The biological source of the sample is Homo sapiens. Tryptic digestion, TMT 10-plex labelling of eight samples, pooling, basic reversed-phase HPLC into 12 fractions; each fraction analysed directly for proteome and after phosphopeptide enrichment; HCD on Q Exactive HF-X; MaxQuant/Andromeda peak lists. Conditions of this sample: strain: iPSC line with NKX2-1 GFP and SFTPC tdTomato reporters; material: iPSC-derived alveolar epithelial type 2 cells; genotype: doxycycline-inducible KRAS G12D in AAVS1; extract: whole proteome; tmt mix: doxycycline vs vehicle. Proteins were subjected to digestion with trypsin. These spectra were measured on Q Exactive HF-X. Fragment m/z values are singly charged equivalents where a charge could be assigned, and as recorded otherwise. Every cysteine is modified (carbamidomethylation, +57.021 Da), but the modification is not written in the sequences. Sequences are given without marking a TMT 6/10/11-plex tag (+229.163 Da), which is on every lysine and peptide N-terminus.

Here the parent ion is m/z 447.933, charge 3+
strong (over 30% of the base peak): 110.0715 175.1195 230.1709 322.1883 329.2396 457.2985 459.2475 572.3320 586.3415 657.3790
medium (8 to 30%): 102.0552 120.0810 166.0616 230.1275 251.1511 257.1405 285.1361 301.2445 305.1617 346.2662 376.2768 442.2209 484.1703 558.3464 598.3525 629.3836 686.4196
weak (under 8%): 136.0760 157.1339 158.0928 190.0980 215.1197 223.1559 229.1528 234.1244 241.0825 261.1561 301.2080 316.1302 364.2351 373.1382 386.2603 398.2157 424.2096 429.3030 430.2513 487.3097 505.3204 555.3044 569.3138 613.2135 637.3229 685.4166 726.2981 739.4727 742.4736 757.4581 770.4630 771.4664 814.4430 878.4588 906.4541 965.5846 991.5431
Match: VQEAIIHFR
Certainty: 99%
Modified residues: only the fixed ones
Calculated mass: 1340.7768 Da
Bonds covered: 8 of 8
Protein: Anaphase-promoting complex subunit 7 (ANAPC7, Q9UJX3)
Protein's organism: Homo sapiens
Measured neutral mass: 1340.777 Da
Order taken from the database: none
Annotated peaks: y1 (175.12), y2 (322.19), y3 (459.25), y3^2 (230.13), y4 (572.33), y5 (685.42), b1 (329.24), b2 (457.30), b3 (586.34), b4 (657.38), b5 (770.46), y1-17 (158.09), y2-17 (305.16), y3-17 (442.22), y4-17 (555.30), b3-17 (569.31), a1 (301.24), a2 (429.30), a3 (558.35), a4 (629.38), a5 (742.47), int. IH-28 (223.16), int. IH (251.15), int. HF-28 (257.14), int. HF (285.14), int. IIH (364.24), Imm-E (102.06), Imm-H (110.07), Imm-F (120.08), whole tag (230.17)